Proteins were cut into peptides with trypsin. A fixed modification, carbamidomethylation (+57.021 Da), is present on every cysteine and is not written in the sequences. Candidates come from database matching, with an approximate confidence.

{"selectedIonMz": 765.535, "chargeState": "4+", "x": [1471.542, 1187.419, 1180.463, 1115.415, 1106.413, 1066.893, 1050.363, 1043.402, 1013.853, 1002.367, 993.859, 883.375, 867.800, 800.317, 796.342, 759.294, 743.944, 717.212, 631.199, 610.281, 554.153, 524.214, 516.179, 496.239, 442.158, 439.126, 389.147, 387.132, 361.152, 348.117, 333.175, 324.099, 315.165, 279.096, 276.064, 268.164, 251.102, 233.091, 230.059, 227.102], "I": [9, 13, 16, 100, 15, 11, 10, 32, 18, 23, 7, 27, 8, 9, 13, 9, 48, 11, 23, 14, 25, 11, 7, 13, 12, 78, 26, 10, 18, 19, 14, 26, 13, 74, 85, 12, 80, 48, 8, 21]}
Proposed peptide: YDYCDIPECEDKCMHCSGENYEGK
Confidence in the match: firm, 99%
Elemental formula: C124H179N33O48S5; Share of listed intensity explained: 83%; Bond coverage: 15 of 23; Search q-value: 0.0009; Measured neutral mass: 3058.111 Da
Peak identities: y18^2 (1115.415), internal-CD (276.064), a2 (251.102), internal-DYC (439.126), b2 (279.096), y18^3 (743.944), y9 (1043.402), y8 (883.375), internal-YC (324.099), internal-CDI (389.147), internal-DYCD (554.153), y16^2 (1002.367), internal-PECED (631.199), internal-PE (227.102), y10 (1180.463), y18-H2O^2 (1106.413), y5 (610.281), y3 (333.175), y7 (796.342), y4 (496.239), y3-H2O (315.165), b3 (442.158), b5 (717.212), y17^2 (1066.893), internal-PEC (387.132), y13^2 (800.317), y12 (1471.542), internal-PECEDK (759.294), y16-NH3^2 (993.859)